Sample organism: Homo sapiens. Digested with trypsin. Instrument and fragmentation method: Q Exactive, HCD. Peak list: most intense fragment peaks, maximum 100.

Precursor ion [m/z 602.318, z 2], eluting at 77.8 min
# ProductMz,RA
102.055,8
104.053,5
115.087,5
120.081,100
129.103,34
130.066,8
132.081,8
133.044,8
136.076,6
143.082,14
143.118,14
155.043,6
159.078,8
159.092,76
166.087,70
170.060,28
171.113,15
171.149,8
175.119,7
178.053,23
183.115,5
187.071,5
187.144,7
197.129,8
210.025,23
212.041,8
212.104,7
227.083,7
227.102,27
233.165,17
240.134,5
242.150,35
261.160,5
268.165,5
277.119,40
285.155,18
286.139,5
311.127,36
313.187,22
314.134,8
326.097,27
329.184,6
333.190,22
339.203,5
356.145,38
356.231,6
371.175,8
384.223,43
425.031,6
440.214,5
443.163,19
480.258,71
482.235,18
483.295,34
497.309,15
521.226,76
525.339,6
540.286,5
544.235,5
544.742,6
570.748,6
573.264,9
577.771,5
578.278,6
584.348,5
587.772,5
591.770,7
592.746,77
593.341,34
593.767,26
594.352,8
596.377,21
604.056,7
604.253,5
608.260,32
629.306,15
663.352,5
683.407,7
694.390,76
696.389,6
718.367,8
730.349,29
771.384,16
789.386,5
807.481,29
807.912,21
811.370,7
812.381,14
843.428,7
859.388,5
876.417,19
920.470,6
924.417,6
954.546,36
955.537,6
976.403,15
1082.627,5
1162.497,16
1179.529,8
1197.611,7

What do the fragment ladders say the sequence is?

The precursor ion (m/z 602.318, charge 2+) has a neutral mass of 1202.621 Da.

Here is the y series, read from the C-terminus and starting from water plus a proton (19.018):
y1 166.087: +147.069 = F
y(n) 521.226: +355.139 = an open gap
y(n) 608.260: +87.034 = S
From the final y ion to the whole peptide (MH+): 595.37 = an open gap

b series, reading in from the N-terminus, initial value a proton (1.007):
b2 143.082: +142.075 = maybe A + A
b3 242.150: +99.068 = V
b4 313.187: +71.037 = A
b5 384.223: +71.036 = A
b6 483.295: +99.072 = V
b7 596.377: +113.082 = L/I
b8 683.407: +87.030 = S

Result: [142.075]VAAVLS[355.139]F, incomplete where a mass is shown. L stands for leucine or isoleucine, which have the same mass.

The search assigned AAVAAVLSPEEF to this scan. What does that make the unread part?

142.075 = AA (calculated 142.074)
355.139 = PEE (calculated 355.138)
Total: 1202.618 Da calculated, 1202.621 Da from the precursor.

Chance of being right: 99%
Ion assignments:
imm. F: 120.08
y4: 521.23
y1: 166.09
b5: 384.22
y2-H2O: 277.12
internal PEE: 356.15
b3: 242.15
b6: 483.30
y5: 608.26
b4: 313.19
b7: 596.38
b2: 143.08
imm. E: 102.06
internal SPE: 314.13
b8: 683.41
a5: 356.23
a2: 115.09